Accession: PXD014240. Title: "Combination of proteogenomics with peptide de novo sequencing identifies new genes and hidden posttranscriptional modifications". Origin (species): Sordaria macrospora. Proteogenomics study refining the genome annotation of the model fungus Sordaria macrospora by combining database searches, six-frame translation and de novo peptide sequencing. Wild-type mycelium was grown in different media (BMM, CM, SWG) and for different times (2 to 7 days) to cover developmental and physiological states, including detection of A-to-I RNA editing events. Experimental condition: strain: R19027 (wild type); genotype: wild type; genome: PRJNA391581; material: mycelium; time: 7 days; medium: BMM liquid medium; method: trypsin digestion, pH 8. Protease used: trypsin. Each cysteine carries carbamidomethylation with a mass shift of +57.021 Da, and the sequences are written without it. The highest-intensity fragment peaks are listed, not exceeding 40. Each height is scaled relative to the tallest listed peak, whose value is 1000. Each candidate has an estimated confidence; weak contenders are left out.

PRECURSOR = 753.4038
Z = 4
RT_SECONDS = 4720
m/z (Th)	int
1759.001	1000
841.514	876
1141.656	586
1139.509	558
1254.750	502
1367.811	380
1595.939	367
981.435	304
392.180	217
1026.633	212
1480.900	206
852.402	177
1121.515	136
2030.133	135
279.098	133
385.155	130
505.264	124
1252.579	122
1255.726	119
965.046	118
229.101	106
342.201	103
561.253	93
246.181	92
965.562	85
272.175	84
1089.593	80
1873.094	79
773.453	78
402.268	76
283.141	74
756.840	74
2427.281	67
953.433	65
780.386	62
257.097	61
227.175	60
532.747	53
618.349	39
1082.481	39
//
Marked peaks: 227.18 [int LL] | 246.18 [y2] | 272.18 [a2] | 279.10 [int YD] | 342.20 [int DLL] | 392.18 [int IYD] | 402.27 [y4] | 505.26 [int IYDL] | 532.75 [b10-H2O²⁺] | 561.25 [b11-H2O²⁺] | 756.84 [b14-H2O²⁺] | 841.51 [y8] | 852.40 [b8] | 965.05 [y18²⁺] | 981.44 [b9] | 1026.63 [y10] | 1082.48 [b10] | 1121.52 [b11-H2O] | 1139.51 [b11] | 1141.66 [y11] | 1252.58 [b12] | 1254.75 [y12] | 1367.81 [y13] | 1480.90 [y14] | 1595.94 [y15] | 1759.00 [y16] | 2030.13 [y19] | 2427.28 [y24-H2O]
Likeliest peptide: WLEHGTGAETGIYDLLIDGKPTLQGVVK, almost certain
Modifications: none
Chemical formula: C137H216N34O42
Bond coverage: 14 of 27
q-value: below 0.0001
Protein: tRNA ligase (SMACR_07337, A0A8S8ZJL0)
Residues: 934-961
Taxon: Sordaria macrospora
Stretches of unproven order: W1-A8, G19-K20, P21-Q24, G25-V26, V27-K28